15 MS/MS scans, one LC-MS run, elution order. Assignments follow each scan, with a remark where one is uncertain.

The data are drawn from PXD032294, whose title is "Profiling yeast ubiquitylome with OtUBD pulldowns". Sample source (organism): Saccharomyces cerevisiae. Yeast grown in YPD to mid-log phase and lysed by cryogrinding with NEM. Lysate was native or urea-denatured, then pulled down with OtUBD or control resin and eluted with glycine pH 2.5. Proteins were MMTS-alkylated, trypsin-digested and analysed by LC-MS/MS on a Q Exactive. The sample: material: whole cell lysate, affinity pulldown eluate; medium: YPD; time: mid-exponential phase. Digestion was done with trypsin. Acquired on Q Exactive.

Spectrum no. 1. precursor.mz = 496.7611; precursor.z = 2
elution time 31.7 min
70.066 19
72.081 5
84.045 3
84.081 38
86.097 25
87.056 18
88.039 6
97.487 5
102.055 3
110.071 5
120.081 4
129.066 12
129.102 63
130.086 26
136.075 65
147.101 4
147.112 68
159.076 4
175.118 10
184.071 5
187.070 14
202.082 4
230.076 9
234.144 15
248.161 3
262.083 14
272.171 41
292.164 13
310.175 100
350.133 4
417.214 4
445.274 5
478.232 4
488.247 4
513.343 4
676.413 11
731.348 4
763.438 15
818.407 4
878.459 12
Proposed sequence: NDSYRPIK
Confidence: 85%
Marked peaks: 147.11 (y(1)), 513.34 (y(4)), 676.41 (y(5)), 763.44 (y(6)), 878.46 (y(7)), 230.08 (b(2)), 129.10 (y(1)-H2O), 130.09 (y(1)-NH3), 87.06 (a(1)), 202.08 (a(2)), 488.25 (p-NH3²⁺), 70.07 (Imm-P), 84.08 (Imm-K-NH3), 86.10 (Imm-L/I), 88.04 (Imm-D), 136.08 (Imm-Y)

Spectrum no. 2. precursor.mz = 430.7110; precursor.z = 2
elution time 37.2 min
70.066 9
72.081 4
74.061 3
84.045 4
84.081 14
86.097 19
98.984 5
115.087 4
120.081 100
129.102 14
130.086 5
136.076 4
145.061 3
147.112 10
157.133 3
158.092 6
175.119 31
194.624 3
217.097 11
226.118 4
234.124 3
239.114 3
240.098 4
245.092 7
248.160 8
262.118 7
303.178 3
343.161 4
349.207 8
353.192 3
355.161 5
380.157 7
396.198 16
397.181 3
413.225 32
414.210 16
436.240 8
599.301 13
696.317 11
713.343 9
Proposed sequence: FNYSTTK
Confidence: 98%
Marked peaks: 147.11 (y(1)), 248.16 (y(2)), 349.21 (y(3)), 436.24 (y(4)), 599.30 (y(5)), 713.34 (y(6)), 262.12 (b(2)), 129.10 (y(1)-H2O), 130.09 (y(1)-NH3), 696.32 (y(6)-NH3), 245.09 (b(2)-NH3), 234.12 (a(2)), 74.06 (Imm-T), 84.08 (Imm-K-NH3), 120.08 (Imm-F), 136.08 (Imm-Y)

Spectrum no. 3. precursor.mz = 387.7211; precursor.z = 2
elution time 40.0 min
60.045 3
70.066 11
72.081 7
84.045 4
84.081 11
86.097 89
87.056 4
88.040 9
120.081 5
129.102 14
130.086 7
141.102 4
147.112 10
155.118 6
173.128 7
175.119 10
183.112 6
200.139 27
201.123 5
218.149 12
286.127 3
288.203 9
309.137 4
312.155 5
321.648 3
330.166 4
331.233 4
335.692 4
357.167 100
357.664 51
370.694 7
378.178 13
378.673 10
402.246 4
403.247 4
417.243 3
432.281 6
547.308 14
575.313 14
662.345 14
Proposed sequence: NIDTIAK
Confidence: 95%
Marked peaks: 147.11 (y(1)), 218.15 (y(2)), 331.23 (y(3)), 432.28 (y(4)), 547.31 (y(5)), 129.10 (y(1)-H2O), 130.09 (y(1)-NH3), 201.12 (y(2)-NH3), 87.06 (a(1)), 200.14 (a(2)), 312.16 (IDT-H2O internal), 330.17 (IDT internal), 84.08 (Imm-K-NH3), 86.10 (Imm-L/I), 88.04 (Imm-D)

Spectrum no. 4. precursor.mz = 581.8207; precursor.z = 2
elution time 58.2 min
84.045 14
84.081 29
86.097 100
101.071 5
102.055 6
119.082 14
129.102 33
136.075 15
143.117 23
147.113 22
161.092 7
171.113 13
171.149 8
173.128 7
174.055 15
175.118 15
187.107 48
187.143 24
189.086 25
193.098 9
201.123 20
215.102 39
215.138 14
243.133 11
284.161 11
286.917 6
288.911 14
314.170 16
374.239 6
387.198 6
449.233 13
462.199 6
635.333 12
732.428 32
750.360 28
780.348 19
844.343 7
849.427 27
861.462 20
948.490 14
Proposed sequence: TSLEGTTVQVK
Confidence: 85%
Marked peaks: 147.11 (y(1)), 374.24 (y(3)), 732.43 (y(7)), 861.46 (y(8)), 189.09 (b(2)), 129.10 (y(1)-H2O), 284.16 (b(3)-H2O), 161.09 (a(2)), 84.05 (Imm-E-H2O), 84.08 (Imm-K-NH3), 86.10 (Imm-L/I), 101.07 (Imm-Q), 102.06 (Imm-E)

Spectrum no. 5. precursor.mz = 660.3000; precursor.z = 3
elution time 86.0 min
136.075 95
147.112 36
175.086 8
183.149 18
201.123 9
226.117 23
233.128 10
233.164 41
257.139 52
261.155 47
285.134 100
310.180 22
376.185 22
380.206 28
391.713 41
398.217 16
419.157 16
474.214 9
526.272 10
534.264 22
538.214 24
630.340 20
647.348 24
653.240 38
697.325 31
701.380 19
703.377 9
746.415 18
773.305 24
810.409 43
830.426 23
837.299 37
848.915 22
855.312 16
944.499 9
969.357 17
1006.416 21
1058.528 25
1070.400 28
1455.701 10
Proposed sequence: no peptide assigned

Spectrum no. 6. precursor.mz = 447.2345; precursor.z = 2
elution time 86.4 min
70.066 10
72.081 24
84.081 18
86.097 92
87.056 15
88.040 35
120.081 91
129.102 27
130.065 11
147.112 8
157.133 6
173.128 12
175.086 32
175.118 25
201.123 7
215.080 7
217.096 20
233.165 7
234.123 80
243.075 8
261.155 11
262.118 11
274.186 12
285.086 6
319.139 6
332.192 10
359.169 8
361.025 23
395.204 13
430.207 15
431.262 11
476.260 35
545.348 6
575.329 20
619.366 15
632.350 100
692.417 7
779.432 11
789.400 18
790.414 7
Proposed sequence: no reliable match

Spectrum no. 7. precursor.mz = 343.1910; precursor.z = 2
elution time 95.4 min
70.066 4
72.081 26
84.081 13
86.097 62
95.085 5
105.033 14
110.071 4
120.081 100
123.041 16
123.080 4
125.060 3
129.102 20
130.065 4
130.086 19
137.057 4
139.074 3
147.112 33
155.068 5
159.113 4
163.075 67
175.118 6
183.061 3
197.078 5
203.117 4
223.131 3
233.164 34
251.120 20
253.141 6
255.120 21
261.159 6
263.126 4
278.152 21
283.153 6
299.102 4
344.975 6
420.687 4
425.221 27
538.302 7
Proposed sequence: not identified

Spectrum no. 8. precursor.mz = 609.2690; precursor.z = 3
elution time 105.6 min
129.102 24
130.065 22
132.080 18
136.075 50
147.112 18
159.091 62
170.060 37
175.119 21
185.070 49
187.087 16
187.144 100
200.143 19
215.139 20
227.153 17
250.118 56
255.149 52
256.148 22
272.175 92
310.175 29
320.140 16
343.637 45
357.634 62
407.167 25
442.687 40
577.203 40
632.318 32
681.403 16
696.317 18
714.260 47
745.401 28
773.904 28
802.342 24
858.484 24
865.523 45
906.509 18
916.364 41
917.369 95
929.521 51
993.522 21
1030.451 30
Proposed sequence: no reliable match

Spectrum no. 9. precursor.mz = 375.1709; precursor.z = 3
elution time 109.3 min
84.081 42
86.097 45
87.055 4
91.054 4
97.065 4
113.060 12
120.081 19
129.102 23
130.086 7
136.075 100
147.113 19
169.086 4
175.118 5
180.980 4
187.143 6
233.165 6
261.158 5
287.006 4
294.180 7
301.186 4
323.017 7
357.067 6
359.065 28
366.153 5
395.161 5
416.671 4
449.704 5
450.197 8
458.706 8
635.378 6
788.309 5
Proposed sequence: unknown

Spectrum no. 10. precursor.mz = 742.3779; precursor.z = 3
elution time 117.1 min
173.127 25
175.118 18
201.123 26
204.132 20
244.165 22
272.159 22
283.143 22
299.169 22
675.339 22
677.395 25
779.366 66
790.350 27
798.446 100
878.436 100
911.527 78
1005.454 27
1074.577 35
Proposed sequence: RPSTASVVLYFSQNGGEIDGK
Confidence: 90%
Marked peaks: 204.13 (y(2)), 675.34 (y(7)), 798.45 (b(8)), 911.53 (b(9)), 1074.58 (b(10))

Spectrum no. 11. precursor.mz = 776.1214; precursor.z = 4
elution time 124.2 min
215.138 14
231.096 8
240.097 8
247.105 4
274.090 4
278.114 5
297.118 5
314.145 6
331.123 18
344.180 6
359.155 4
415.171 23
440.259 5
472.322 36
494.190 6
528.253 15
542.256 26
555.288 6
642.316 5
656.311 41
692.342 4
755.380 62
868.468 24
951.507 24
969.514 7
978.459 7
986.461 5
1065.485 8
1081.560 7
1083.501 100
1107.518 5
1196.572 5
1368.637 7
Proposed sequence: no reliable match

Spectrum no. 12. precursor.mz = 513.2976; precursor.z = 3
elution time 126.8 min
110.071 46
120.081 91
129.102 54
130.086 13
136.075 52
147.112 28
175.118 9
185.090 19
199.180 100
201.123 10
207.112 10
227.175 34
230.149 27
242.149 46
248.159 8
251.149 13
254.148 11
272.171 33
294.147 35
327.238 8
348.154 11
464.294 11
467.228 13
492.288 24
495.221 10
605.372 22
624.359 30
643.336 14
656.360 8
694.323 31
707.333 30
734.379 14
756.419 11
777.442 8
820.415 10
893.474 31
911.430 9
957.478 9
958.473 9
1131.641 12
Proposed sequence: ILAGLLHIGNIEM(+15.99)K
Confidence: 90%
Marked peaks: 147.11 (y(1)), 294.15 (y(2)), 707.33 (y(6)), 820.42 (y(7)), 957.48 (y(8)), 656.36 (y(12)²⁺), 227.18 (b(2)), 129.10 (y(1)-H2O), 130.09 (y(1)-NH3), 230.15 (y(2)-CH4SO), 643.34 (y(6)-CH4SO), 756.42 (y(7)-CH4SO), 893.47 (y(8)-CH4SO), 624.36 (y(12)-CH4SO²⁺), 199.18 (a(2)), 242.15 (LAG internal), 110.07 (Imm-H), 958.47 (y(8) M+1)

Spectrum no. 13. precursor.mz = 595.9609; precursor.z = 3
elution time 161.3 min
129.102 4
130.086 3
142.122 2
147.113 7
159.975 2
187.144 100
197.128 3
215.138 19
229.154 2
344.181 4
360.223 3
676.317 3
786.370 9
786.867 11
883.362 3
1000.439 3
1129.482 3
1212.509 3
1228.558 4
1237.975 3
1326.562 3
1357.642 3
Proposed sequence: not identified

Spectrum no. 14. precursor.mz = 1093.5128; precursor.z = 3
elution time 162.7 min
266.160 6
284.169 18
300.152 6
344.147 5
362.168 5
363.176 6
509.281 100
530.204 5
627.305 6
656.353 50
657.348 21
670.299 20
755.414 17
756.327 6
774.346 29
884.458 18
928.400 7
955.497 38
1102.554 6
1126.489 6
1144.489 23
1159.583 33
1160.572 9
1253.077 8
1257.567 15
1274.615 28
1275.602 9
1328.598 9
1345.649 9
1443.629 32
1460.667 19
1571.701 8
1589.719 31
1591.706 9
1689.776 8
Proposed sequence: unassigned

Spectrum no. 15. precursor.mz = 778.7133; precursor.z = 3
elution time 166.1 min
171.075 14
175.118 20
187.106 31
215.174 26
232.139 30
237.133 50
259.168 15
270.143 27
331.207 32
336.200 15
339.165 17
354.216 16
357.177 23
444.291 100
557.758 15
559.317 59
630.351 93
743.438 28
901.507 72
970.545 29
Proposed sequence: not identified